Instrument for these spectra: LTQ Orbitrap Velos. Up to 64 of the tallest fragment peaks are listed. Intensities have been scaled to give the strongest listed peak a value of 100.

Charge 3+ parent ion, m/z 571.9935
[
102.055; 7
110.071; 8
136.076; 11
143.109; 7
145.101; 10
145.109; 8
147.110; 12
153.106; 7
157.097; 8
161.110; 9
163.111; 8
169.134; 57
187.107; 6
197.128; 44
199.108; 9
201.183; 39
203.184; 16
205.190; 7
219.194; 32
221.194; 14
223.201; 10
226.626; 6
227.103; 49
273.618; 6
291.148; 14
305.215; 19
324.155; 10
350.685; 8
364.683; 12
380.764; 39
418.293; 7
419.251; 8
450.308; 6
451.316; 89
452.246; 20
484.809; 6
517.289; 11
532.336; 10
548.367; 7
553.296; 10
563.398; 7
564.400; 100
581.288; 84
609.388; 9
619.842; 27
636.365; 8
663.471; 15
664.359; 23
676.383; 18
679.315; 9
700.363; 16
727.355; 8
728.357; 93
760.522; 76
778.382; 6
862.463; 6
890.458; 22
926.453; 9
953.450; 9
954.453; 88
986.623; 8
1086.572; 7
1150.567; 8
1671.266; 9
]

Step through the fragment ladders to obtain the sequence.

With a charge of 3+, the precursor at m/z 571.9935 amounts to 1712.959 Da as a neutral molecule.

From a start of water plus a proton (19.018), the y ions read from the C-terminal end:
y1 451.316: +432.298 = K(+304.21)
y2 564.400: +113.084 = L/I
y3 663.471: +99.071 = V
y4 760.522: +97.051 = P
y6 986.623: +226.101 = a mass that would fit E + P
Whole peptide (MH+) minus the last y ion: 727.34 = an unread stretch

b ladder (N-terminus first), start = proton (1.007):
b1 452.246: +451.239 = M(+15.99) with the terminal +304.21
b2 581.288: +129.042 = E
b3 728.357: +147.069 = F
b5 954.453: +226.096 = a mass that would fit E + P
b7 1150.567: +196.114 = a mass that would fit P + V
From the last b ion up to MH+ less water: 545.39 = a mass that would fit K(+304.21) + L/I

That gives [iTRAQ8plex]-M[Oxidation]EF[226.096 Da]PVLK[iTRAQ8plex]; these steps do not settle the rest. Leu and Ile weigh the same, so both are written L.

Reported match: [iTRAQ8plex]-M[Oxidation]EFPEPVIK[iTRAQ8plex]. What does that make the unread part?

226.096: PE, 226.095 by calculation
Its calculated mass is 1712.963 Da, and the precursor gives 1712.959.

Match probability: 99%
Peak identities: 451.316: y1, 564.400: y2, 663.471: y3, 760.522: y4, 380.764: y4++, 986.623: y6, 452.246: b1, 581.288: b2, 728.357: b3, 954.453: b5, 1150.567: b7, 484.809: y6-H2O++, 517.289: b2-CH4SO, 664.359: b3-CH4SO, 890.458: b5-CH4SO, 1086.572: b7-CH4SO, 553.296: a2, 700.363: a3, 926.453: a5, 169.134: internal-PV-CO, 197.128: internal-PV, 199.108: internal-PE-CO, 227.103: internal-PE, 324.155: internal-PEP, 102.055: imm E, 305.215: tag ion